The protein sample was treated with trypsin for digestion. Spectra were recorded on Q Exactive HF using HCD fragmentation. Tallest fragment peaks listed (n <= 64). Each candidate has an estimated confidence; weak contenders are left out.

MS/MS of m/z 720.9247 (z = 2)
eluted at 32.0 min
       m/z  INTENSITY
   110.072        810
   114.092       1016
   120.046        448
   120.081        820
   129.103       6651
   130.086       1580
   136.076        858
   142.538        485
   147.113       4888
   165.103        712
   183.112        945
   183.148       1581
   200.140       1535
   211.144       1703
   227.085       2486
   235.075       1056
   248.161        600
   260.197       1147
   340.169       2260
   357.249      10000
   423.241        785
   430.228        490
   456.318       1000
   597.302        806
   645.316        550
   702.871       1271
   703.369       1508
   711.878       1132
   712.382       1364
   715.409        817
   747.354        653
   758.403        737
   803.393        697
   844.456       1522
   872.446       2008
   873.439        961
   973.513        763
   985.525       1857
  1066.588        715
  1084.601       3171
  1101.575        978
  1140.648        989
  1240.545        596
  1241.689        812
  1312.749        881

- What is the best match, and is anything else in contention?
  KATEGTGINIVPLK, 99%

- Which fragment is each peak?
  129.10 y1-H2O+
130.09 y1-NH3+
147.11 y1+
183.11 b2-NH3+
183.15 int PL-CO
200.14 b2+
211.14 int PL
260.20 y2+
357.25 y3+
430.23 b4+
456.32 y4+
645.32 b7+
758.40 b8+
844.46 a9+
872.45 b9+
985.53 b10+
1066.59 b11-H2O+
1084.60 b11+
1140.65 y11+
1312.75 y13+

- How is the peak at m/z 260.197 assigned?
  That peak, m/z 260.197, is y2+: the last 2 residues (LK), charge 1+.

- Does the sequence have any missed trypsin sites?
  1 altogether: after K1.